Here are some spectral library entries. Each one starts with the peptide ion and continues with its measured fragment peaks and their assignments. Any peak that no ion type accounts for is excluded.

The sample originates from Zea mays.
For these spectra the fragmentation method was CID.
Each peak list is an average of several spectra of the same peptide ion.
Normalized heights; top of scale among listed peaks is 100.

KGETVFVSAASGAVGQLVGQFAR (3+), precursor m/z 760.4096
picco 299.166 int. 4 = GQL internal
picco 393.218 int. 12 = y3+
picco 415.717 int. 6 = b8-H2O++
picco 451.236 int. 13 = b9-H2O++
picco 460.241 int. 7 = b9++
picco 495.758 int. 16 = b10++
picco 515.274 int. 13 = b5+
picco 521.275 int. 15 = y4+
picco 530.269 int. 14 = b11-H2O++
picco 539.274 int. 6 = b11++
picco 558.779 int. 41 = b12-H2O++
picco 561.271 int. 5 = y5-NH3+
picco 567.785 int. 14 = b12++
picco 578.296 int. 92 = y5+
picco 594.297 int. 6 = b13-H2O++
picco 603.303 int. 37 = b13++
picco 644.332 int. 5 = b6-H2O+
picco 652.836 int. 20 = b14++
picco 660.337 int. 4 = y6-NH3+
picco 662.342 int. 14 = b6+
picco 677.363 int. 100 = y6+
picco 681.348 int. 10 = b15++
picco 745.376 int. 15 = b16++
picco 754.395 int. 5 = prec-H2O+++
picco 801.917 int. 23 = b17++
picco 830.430 int. 10 = b8-H2O+
picco 848.439 int. 14 = b8+
picco 901.471 int. 8 = b9-H2O+
picco 918.503 int. 31 = y8+
picco 958.497 int. 14 = y9-NH3+
picco 975.524 int. 91 = y9+
picco 990.512 int. 19 = b10+
picco 1074.592 int. 20 = y10+
picco 1077.544 int. 9 = b11+
picco 1134.565 int. 12 = b12+
picco 1145.629 int. 4 = y11+
picco 1202.649 int. 6 = y12+
picco 1205.601 int. 31 = b13+
picco 1289.678 int. 4 = y13+
picco 1304.669 int. 8 = b14+
picco 1361.692 int. 5 = b15+
Reliability: 0.99

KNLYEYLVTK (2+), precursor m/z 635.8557
picco 248.152 int. 28 = y2+
picco 347.227 int. 12 = y3+
picco 456.166 int. 62 = YEY internal
picco 505.257 int. 26 = EYLV internal
picco 623.367 int. 19 = y5+
picco 626.837 int. 15 = prec-H2O++
picco 627.336 int. 57 = prec-NH3++
picco 648.320 int. 49 = b5+
picco 752.421 int. 30 = y6+
picco 811.384 int. 15 = b6+
picco 907.439 int. 14 = b7-NH3+
picco 915.466 int. 100 = y7+
picco 924.472 int. 46 = b7+
picco 1006.508 int. 14 = b8-NH3+
picco 1023.538 int. 34 = b8+
picco 1028.556 int. 70 = y8+
picco 1142.595 int. 67 = y9+
Reliability: 0.99